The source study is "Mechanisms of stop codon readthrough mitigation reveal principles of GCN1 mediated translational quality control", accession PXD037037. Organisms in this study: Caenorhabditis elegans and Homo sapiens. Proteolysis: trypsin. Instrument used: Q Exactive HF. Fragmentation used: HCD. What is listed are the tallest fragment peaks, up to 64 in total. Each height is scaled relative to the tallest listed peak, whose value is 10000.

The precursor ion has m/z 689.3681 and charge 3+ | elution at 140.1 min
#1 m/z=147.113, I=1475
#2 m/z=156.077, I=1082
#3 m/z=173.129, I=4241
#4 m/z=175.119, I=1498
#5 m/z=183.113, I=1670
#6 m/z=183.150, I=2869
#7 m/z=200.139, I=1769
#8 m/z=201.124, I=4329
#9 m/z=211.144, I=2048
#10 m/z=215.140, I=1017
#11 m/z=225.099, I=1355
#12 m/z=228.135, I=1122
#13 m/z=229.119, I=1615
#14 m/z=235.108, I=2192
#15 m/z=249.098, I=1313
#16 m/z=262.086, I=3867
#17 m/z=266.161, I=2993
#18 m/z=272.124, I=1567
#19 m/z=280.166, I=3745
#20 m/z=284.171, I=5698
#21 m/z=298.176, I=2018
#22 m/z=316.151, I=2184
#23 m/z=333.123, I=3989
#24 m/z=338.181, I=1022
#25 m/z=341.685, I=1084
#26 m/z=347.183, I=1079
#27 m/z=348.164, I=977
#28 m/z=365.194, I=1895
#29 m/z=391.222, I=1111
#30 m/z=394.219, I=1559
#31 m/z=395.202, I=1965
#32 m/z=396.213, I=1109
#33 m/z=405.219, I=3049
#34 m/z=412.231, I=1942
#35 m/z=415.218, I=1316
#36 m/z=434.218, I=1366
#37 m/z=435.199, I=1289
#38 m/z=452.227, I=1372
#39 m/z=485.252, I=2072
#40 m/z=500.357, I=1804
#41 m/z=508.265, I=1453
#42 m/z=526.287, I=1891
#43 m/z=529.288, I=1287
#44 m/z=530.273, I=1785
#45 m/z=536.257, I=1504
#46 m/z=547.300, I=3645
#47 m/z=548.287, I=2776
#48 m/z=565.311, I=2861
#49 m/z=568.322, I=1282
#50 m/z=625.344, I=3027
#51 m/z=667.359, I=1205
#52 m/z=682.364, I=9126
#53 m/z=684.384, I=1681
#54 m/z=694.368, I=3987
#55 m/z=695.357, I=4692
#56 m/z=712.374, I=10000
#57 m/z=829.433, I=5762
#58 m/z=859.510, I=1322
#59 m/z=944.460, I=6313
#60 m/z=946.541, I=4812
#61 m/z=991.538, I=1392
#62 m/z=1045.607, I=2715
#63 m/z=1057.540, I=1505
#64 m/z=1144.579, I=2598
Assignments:
* 147.113 = y1
* 284.171 = y2
* 412.231 = y3
* 568.322 = y5
* 625.344 = y6
* 682.364 = y7
* 341.685 = y7 2+
* 829.433 = y8
* 415.218 = y8 2+
* 944.460 = y9
* 1057.540 = y10
* 1144.579 = y11
* 228.135 = b2
* 365.194 = b3
* 452.227 = b4
* 565.311 = b5
* 712.374 = b6
* 405.219 = b7 2+
* 266.161 = y2-H2O
* 394.219 = y3-H2O
* 395.202 = y3-NH3
* 347.183 = b3-H2O
* 348.164 = b3-NH3
* 434.218 = b4-H2O
* 435.199 = b4-NH3
* 547.300 = b5-H2O
* 548.287 = b5-NH3
* 694.368 = b6-H2O
* 695.357 = b6-NH3
* 396.213 = b7-H2O 2+
* 991.538 = b9-H2O
* 200.139 = a2
* 684.384 = a6
* 173.129 = int(SL-CO)
* 183.113 = int(SL-H2O)
* 183.150 = int(PL-CO)
* 201.124 = int(SL)
* 211.144 = int(PL)
* 225.099 = int(HS)
* 229.119 = int(LD)
* 280.166 = int(PLS-H2O)
* 298.176 = int(PLS)
* 316.151 = int(SLD)
* 338.181 = int(HSL)
* 485.252 = int(HSLF)
* 526.287 = int(PLSLD)
Interpretation: QVHSLFPLSLDFGGGVQHK, near certain
Mods: none
Chemical formula: C95H144N26O26
Backbone bonds with an ion: 16 of 18
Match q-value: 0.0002
Protein match: N-alpha-acetyltransferase 16, NatA auxiliary subunit (hpo-29, Q8WTL6)
Residues: 822-840